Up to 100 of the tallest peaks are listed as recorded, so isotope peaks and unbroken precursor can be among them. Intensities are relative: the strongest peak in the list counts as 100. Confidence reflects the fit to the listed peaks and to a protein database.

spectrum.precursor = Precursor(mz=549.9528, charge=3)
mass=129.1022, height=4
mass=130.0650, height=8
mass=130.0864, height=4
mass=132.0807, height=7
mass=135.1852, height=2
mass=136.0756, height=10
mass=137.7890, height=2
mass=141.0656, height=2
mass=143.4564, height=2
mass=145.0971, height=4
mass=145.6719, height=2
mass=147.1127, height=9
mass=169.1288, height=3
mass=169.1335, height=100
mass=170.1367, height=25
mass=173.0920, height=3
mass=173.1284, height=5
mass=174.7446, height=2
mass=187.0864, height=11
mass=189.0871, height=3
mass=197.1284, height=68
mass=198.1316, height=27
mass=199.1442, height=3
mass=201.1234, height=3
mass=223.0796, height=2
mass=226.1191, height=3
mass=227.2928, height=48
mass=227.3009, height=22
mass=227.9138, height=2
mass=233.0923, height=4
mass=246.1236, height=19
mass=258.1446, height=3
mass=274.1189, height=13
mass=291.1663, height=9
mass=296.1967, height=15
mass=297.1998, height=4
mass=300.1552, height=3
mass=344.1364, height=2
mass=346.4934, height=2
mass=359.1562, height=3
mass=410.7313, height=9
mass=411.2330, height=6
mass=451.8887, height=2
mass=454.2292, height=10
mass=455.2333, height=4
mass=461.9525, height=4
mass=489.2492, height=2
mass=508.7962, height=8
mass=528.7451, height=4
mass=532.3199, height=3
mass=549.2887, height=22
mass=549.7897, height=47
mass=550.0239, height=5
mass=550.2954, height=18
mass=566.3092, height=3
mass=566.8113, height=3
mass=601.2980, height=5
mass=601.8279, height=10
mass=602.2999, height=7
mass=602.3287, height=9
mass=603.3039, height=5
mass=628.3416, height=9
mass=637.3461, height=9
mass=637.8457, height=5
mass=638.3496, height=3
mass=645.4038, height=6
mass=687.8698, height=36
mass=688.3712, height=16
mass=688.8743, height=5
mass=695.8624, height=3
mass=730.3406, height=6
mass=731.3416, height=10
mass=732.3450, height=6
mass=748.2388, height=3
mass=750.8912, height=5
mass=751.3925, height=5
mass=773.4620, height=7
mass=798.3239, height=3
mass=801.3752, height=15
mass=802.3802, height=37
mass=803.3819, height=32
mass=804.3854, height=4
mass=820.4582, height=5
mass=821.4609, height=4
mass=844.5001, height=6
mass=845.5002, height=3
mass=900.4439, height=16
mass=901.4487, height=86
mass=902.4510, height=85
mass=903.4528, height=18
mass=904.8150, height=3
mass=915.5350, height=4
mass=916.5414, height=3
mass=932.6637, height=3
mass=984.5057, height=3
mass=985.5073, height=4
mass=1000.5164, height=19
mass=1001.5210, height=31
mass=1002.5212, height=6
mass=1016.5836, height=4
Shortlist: {"SWTAADTAAQITQRK": 0.99}
Elemental formula: C70H114N22O24
Monoisotopic mass: 1646.8376 Da
Share of listed intensity explained: 17%
Neutral mass: 1646.837 Da
Peaks accounted for: 687.8698 -> y13 2+, 246.1236 -> a2, 688.3712 -> y13 2+ isotope, 274.1189 -> b2, 601.8279 -> y11 2+, 147.1127 -> y1, 602.3287 -> y11 2+ isotope, 637.3461 -> y12 2+, 628.3416 -> y12-H2O 2+, 508.7962 -> y9 2+, 773.4620 -> y6, 844.5001 -> y7, 645.4038 -> y5, 637.8457 -> y12 2+ isotope, 688.8743 -> y13 2+ 2nd isotope, 129.1022 -> y1-H2O, 1016.5836 -> y9, 130.0864 -> y1-NH3, 915.5350 -> y8, 566.3092 -> y10 2+, 566.8113 -> y10 2+ isotope, 638.3496 -> y12 2+ 2nd isotope, 532.3199 -> y4, 916.5414 -> y8 isotope, 845.5002 -> y7 isotope

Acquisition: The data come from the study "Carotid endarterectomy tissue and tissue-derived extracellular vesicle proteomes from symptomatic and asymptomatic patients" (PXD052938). Species of origin: Homo sapiens. Digestion of the proteins employed trypsin. Setup: Orbitrap Exploris 480, HCD.